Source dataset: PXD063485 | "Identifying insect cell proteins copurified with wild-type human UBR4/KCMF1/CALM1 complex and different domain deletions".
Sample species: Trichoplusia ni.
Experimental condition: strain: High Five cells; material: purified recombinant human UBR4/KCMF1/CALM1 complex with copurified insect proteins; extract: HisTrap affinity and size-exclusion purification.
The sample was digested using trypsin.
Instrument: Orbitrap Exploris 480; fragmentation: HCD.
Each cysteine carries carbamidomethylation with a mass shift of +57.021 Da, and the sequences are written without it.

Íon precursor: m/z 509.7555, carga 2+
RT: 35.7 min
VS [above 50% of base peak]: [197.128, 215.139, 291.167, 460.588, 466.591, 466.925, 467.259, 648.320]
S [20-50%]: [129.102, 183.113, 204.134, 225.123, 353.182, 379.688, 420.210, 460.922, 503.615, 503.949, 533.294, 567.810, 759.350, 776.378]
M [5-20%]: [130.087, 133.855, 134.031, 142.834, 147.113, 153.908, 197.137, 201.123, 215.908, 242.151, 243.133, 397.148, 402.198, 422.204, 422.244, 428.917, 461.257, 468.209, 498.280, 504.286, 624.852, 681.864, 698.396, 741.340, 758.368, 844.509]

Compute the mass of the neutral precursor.
M = (m/z − 1.00728) × 2 = 1017.496 Da.

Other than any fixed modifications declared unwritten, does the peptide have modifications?
Modifications to report: none.

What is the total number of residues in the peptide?
It contains 9 residues.

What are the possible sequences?
ELQDLESGK
Probability correct: 0.99

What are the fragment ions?
y6 at 648.320, a2 at 215.139, y3 at 291.167, y7-NH3 at 759.350, y7 at 776.378, y5 at 533.294, y1-H2O at 129.102, b2-H2O at 225.123, y4 at 420.210, y7-H2O++ at 379.688, b3-H2O at 353.182, y2 at 204.134, y7-H2O at 758.368, b2 at 243.133, y1 at 147.113, b4-H2O at 468.209, y4-H2O at 402.198, internal LQ at 242.151, y1-NH3 at 130.087

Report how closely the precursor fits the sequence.
A theoretical m/z of 509.7562 puts the error at -1.4 ppm.

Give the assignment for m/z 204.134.
That peak, m/z 204.134, is y2: the last 2 residues (GK), charge 1+.

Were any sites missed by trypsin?
None were missed.

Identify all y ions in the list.
y1, y2, y3, y4, y5, y6 and y7.